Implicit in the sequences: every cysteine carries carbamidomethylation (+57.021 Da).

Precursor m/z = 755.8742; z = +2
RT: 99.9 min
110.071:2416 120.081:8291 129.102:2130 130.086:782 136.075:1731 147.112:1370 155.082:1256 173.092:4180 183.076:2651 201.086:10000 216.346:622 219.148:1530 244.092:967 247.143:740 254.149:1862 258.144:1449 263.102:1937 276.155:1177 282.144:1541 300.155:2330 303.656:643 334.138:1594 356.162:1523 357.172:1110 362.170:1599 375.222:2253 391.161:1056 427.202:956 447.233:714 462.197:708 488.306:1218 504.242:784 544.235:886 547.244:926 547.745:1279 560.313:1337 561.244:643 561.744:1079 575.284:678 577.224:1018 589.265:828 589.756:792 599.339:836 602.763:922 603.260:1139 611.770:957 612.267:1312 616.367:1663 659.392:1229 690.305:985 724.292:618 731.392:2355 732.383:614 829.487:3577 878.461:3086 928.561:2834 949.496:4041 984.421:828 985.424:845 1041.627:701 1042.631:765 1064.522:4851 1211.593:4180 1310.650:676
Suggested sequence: AEQM(ox)LFITNANSR, 0.60; or none of these, 0.40
Observed mass: 1509.734 Da
Peak assignments:
| m/z | ion |
|---|---|
| 120.081 | imm. F |
| 173.092 | a(2) |
| 183.076 | b(2)-H2O |
| 201.086 | b(2) |
| 447.233 | y(4) |
| 589.265 | b(5) |
| 1064.522 | b(9) |
| 1310.650 | y(11) |

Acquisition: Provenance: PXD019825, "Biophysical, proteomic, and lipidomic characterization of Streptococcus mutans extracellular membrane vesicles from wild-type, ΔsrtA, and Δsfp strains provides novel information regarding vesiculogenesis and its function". Sample origin: Streptococcus mutans serotype C. Conditions of this sample: material: cytoplasmic membrane; medium: Terleckyj defined medium; genotype: wild type. Proteins were proteolysed with trypsin. Instrument used: Q Exactive HF.